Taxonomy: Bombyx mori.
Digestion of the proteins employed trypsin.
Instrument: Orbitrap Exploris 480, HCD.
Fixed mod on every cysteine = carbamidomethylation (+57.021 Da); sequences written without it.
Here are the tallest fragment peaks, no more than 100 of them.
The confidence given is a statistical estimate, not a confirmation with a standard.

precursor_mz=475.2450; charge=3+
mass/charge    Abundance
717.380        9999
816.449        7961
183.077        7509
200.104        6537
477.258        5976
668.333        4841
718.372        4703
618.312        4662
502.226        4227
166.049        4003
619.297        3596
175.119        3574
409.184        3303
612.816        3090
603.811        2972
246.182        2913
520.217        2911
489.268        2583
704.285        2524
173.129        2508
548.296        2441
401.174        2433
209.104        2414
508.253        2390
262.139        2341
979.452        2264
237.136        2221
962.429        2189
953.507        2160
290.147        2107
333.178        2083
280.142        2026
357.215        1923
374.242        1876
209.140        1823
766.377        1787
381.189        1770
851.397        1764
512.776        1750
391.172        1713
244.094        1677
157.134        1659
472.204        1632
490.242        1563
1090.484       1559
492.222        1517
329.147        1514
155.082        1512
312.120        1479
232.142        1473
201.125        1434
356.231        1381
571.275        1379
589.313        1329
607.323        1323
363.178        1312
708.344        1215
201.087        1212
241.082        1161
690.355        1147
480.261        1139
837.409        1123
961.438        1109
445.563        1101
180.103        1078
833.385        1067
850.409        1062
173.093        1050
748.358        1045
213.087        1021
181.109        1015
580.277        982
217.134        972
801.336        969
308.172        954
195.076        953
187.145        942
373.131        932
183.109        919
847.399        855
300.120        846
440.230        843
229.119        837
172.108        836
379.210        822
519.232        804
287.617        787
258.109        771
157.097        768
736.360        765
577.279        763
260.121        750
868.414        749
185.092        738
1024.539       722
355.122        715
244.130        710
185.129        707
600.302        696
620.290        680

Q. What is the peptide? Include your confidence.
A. AQEAAHVVEDQVK (high)

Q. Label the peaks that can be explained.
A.
y6	717.380
y7	816.449
b2-17	183.077
b2	200.104
y8^2	477.258
y12-17^2	668.333
y5	618.312
EAAH internal	409.184
y11^2	612.816
y11-18^2	603.811
y2	246.182
y4	489.268
y10^2	548.296
y8	953.507
AAH internal	280.142
y3-17	357.215
y3	374.242
y9^2	512.776
VEDQ internal	472.204
b3	329.147
b3-17	312.120
y3-18	356.231
AHV internal	308.172
a2	172.108
AAHV internal	379.210
y9	1024.539
y5-18	600.302

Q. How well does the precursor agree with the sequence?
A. Calculation gives m/z 475.2440, hence an error of +2.0 ppm.